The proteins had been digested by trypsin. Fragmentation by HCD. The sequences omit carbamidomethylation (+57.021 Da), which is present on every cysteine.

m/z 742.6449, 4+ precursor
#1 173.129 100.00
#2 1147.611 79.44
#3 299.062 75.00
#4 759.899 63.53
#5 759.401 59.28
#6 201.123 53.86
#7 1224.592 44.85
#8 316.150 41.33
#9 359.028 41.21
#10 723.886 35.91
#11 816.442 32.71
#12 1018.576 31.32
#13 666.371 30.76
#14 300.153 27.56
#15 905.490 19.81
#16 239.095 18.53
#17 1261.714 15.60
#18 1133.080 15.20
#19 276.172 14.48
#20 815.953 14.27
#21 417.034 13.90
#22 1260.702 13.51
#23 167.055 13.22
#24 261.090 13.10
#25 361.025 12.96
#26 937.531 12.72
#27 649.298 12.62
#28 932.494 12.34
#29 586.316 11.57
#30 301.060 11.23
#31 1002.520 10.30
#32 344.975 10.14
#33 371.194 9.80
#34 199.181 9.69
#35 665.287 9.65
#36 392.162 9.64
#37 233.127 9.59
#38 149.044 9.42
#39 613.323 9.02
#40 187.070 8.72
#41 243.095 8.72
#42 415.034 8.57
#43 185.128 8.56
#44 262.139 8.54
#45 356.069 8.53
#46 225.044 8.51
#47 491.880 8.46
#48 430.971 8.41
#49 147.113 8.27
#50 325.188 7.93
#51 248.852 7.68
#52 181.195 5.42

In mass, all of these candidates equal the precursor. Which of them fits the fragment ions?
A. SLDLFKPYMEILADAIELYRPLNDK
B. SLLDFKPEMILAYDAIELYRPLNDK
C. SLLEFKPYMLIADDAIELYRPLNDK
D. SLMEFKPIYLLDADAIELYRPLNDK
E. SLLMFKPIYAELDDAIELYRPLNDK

A - SLDLFKPYMEILADAIELYRPLNDK. The counts of b and y ions that match are 15 for A, 10 for B, 10 for C, 11 for D and 10 for E.

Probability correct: 99%
Fragment ions:
147.113: y1
173.129: a2
185.128: internal LA
187.070: internal AD
201.123: b2
261.090: internal ME
262.139: y2
276.172: internal FK
300.153: internal LAD
316.150: b3
325.188: internal PLN
371.194: internal LADA
392.162: internal PYM
586.316: y5
666.371: y11++
723.886: y12++
759.401: y13++
759.899: y13++ iso1
815.953: y14++
905.490: y7
1002.520: y17++
1018.576: y8
1147.611: y9
1224.592: b10
1260.702: y10
1261.714: y10 iso1